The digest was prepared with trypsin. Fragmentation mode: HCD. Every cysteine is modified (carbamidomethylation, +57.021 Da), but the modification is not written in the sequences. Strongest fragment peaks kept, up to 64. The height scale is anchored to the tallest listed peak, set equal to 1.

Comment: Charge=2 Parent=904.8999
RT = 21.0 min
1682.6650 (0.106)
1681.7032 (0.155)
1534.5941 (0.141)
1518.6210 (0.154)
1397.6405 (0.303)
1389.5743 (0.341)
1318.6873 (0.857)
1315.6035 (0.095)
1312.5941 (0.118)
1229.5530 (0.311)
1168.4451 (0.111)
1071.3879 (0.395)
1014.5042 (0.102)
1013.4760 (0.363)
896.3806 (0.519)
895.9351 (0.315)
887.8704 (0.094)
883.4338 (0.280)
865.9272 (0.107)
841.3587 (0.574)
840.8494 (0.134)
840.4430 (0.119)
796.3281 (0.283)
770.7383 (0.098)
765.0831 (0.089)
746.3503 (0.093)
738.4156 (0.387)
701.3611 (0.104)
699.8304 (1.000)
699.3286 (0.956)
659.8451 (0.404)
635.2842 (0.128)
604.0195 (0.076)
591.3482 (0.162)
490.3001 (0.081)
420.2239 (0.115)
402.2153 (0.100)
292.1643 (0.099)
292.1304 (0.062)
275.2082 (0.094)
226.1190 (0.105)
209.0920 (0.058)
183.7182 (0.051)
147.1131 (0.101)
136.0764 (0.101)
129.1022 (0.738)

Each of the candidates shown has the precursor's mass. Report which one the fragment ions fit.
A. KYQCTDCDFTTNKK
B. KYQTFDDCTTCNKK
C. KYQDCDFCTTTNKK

A (KYQCTDCDFTTNKK). b and y ions matched in the spectrum: 14 for A, 7 for B and 9 for C.

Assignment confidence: firm, 99%
Ion assignments:
- 129.10: y1-H2O+
- 136.08: Imm-Y
- 147.11: y1+
- 275.21: y2+
- 292.16: b2+
- 402.22: b3-H2O+
- 420.22: b3+
- 490.30: y4+
- 591.35: y5+
- 738.42: y6+
- 796.33: b6+
- 840.85: y13++
- 896.38: parent-NH3++
- 1013.48: y8+
- 1071.39: b8+
- 1229.55: y10+
- 1389.57: y11+
- 1534.59: b12+